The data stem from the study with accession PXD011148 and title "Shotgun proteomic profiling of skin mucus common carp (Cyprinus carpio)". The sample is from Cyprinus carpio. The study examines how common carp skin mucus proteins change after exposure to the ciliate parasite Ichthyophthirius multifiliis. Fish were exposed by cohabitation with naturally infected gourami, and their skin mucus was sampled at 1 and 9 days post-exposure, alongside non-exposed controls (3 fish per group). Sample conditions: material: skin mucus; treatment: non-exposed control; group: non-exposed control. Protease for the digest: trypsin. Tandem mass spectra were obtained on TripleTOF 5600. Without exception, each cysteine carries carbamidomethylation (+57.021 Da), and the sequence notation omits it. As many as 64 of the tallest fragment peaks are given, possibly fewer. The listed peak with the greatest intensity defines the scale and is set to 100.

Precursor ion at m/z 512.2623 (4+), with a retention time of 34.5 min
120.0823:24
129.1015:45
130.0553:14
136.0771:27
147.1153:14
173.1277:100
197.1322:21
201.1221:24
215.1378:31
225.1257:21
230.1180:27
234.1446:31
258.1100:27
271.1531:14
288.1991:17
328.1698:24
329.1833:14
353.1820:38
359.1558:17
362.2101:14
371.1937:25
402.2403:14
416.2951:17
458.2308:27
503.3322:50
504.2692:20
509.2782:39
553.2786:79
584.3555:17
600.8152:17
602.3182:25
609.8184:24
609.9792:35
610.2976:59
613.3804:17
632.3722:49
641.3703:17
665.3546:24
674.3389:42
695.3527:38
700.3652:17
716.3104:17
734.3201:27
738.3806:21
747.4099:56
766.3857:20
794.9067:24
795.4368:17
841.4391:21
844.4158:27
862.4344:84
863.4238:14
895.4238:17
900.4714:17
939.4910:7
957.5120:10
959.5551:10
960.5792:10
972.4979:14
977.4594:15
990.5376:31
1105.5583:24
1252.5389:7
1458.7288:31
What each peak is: {"y1 +K": 147.1153, "y3 +LR": 416.2951, "y4 +S": 503.3322, "y5 +E": 632.3722, "y6 +D": 747.4099, "y7 +D": 862.4344, "y8 +K": 990.5376, "y9 +D": 1105.5583, "y9++": 553.2786, "y10++ +L": 609.8184, "y11++ +E": 674.3389, "y12++ +Q": 738.3806, "y13++ +I": 794.9067, "b2 +SL": 201.1221, "b3 +Q": 329.1833, "b4 +E": 458.2308, "y1-H2O": 129.1015, "y7-H2O": 844.4158, "y8-H2O": 972.4979, "y10-H2O++": 600.8152, "y12-NH3": 1458.7288, "b15-H2O++": 863.4238, "a2": 173.1277, "int(QE)": 258.1100, "int(LQE-H2O)": 353.1820, "int(DKD)": 359.1558, "int(LQE)": 371.1937}
Top hit: SLQEIQELDKDDESLRK
Assignment confidence: very high, 99%
Alternative assignments: -
PTMs: none
Formula: C85H144N24O34
Theoretical neutral mass: 2045.0277 Da
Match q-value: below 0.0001
Precursor neutral mass: 2045.020 Da